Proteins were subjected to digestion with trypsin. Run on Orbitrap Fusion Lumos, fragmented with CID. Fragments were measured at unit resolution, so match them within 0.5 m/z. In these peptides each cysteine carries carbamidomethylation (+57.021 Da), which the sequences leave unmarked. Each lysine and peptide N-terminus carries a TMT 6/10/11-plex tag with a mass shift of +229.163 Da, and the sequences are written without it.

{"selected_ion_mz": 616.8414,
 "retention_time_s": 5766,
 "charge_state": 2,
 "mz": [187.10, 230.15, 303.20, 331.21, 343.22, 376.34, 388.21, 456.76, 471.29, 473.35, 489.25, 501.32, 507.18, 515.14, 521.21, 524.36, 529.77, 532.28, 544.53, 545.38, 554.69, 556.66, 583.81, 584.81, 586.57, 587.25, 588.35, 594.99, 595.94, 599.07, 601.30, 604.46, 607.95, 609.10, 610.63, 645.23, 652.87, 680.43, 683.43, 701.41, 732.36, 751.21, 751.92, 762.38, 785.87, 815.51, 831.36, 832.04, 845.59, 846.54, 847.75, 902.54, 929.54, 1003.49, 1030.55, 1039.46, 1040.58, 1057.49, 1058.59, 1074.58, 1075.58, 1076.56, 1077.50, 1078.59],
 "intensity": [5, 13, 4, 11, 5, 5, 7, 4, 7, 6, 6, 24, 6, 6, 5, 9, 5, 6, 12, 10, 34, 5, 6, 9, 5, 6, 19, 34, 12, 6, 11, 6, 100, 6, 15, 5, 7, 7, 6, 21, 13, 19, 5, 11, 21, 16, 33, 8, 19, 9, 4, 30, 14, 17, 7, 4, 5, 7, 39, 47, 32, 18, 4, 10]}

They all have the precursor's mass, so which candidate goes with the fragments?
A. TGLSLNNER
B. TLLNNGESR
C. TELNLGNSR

Candidate A. Matched b and y ion counts: 13 for A, 4 for B and 4 for C.

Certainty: 99%
Labelled peaks:
  303.20 a1
  331.21 b1
  388.21 b2
  473.35 a3
  501.32 b3
  515.14 y4-NH3
  532.28 y4
  588.35 b4
  607.95 p-H2O++
  683.43 b5-H2O
  701.41 b5
  732.36 y6
  815.51 b6
  845.59 y7
  846.54 y7 isotope
  902.54 y8
  929.54 b7
  1030.55 a8
  1040.58 b8-H2O
  1058.59 b8